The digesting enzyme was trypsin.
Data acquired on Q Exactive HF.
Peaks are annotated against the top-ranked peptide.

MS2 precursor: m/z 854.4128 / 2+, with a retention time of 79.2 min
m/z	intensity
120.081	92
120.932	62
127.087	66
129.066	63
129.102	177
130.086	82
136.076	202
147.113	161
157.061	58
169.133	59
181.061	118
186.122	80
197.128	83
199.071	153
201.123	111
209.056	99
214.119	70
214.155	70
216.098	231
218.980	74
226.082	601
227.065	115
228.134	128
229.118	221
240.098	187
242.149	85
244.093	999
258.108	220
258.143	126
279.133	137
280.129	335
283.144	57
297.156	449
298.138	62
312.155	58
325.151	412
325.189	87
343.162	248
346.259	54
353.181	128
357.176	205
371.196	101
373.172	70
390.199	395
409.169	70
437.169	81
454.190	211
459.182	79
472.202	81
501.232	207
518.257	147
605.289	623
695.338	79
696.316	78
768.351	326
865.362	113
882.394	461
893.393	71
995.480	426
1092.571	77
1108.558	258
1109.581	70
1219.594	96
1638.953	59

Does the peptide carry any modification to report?
No, none to report.

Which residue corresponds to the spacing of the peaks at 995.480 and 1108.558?
The step is 113.078; leucine or isoleucine (L/I) has residue mass 113.084 and matches it.

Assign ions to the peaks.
{"129.10": "y1-H2O", "130.09": "y1-NH3", "136.08": "immonium Y", "147.11": "y1", "186.12": "int NV-CO", "201.12": "int VE-CO", "214.12": "int NV", "214.16": "int QL-CO", "216.10": "a2", "226.08": "b2-H2O", "227.07": "b2-NH3", "228.13": "int LN", "229.12": "int VE", "240.10": "int EQ-H2O", "242.15": "int QL", "244.09": "b2", "258.11": "int EQ", "258.14": "y2-H2O", "325.15": "b3-H2O", "343.16": "b3", "357.18": "int VEQ", "373.17": "y3-NH3", "390.20": "y3", "454.19": "b4-H2O", "459.18": "int SQNE", "472.20": "b4", "501.23": "y4-NH3", "518.26": "y4", "605.29": "y5", "695.34": "b6-H2O", "696.32": "b6-NH3", "768.35": "y6", "865.36": "y7-NH3", "882.39": "y7", "995.48": "y8", "1108.56": "y9", "1219.59": "y10-NH3"}

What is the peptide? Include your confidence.
1. ENVEQLLNYSQNEK - 0.99